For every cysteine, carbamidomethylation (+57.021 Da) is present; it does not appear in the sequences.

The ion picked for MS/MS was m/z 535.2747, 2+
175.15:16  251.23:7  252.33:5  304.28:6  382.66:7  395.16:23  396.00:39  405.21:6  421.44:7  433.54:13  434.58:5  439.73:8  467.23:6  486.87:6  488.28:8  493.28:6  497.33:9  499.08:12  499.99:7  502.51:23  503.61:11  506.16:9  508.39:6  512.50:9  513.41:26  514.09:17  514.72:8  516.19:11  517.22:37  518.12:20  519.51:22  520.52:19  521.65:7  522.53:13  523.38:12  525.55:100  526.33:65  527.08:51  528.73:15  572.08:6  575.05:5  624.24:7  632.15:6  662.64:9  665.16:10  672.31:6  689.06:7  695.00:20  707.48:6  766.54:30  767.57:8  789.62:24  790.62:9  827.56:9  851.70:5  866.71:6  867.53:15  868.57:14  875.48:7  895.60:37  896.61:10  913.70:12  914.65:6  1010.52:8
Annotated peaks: 175.15 (y1); 405.21 (y3); 766.54 (y6); 913.70 (y7); 502.51 (b4); 895.60 (b7); 767.57 (y6 M+1); 896.61 (b7 M+1); 914.65 (y7 M+1)
Match: RFPTYTER
How sure: 90%
Modified residues: none
Elemental formula: C48H72N14O14
Calculated monoisotopic mass: 1068.5352 Da
Precursor mass error: -0.4 ppm
Matched intensity: 15%
Bond coverage: 5 of 7
Source protein: RNA-binding protein (Tb11.01.5680, Q382C8)
Species: Trypanosoma brucei
Neutral mass: 1068.535 Da

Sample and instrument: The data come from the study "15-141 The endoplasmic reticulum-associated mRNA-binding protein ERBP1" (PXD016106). Species: Trypanosoma brucei. Sample conditions: material: bloodstream-form cells, affinity-purified protein complexes; extract: tandem affinity purification eluate. Digestion protease: trypsin. MS2 spectra: CID, acquired on LTQ Orbitrap. The fragment scans are low resolution (about ±0.5 m/z).